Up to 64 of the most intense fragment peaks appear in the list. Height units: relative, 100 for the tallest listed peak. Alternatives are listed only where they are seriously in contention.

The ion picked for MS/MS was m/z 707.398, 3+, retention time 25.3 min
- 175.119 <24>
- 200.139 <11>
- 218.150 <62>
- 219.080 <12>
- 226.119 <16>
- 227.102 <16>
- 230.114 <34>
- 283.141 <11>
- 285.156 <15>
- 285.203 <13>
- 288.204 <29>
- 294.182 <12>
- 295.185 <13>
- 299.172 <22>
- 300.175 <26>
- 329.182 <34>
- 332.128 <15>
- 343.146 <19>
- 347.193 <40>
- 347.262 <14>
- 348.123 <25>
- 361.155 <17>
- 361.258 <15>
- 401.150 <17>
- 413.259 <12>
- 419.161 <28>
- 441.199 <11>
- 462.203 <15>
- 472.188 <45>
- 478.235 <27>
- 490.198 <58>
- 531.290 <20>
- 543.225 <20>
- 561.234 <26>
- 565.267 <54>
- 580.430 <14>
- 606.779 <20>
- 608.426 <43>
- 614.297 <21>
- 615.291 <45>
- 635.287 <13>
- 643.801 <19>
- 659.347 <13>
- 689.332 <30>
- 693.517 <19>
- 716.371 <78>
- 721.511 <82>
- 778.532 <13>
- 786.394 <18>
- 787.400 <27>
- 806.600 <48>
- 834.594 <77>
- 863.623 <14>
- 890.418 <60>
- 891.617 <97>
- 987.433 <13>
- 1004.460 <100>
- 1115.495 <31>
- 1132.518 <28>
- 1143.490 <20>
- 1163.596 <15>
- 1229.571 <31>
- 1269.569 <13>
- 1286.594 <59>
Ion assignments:
* 175.119 = y1+
* 288.204 = y2+
* 531.290 = y4+
* 659.347 = y5+
* 716.371 = y6+
* 890.418 = y7+
* 1004.460 = y8+
* 1132.518 = y9+
* 1229.571 = y10+
* 615.291 = y10++
* 1286.594 = y11+
* 643.801 = y11++
* 285.203 = b2+
* 608.426 = b5+
* 721.511 = b6+
* 361.258 = b6++
* 834.594 = b7+
* 891.617 = b8+
* 987.433 = y8-NH3+
* 1115.495 = y9-NH3+
* 606.779 = y10-NH3++
* 1269.569 = y11-NH3+
* 635.287 = y11-NH3++
* 580.430 = a5+
* 693.517 = a6+
* 806.600 = a7+
* 863.623 = a8+
* 226.119 = internal PQ
* 283.141 = internal GPQ
Matches:
#1 KRPIILIGPQNC(+71.04)GQNELR 75%
Neutral mass: 2119.172 Da

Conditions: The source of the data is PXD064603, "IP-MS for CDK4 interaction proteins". Sample from Homo sapiens. Sample details: strain: HEK-293T; material: cells; genotype: Flag empty vector; treatment: anti-Flag immunoprecipitation; time: 48 h after transfection; extract: Flag M2-agarose pull-down, SDS-PAGE. Proteolytic enzyme: trypsin. Peptides were fragmented with HCD and the spectra were recorded on Orbitrap Fusion Lumos.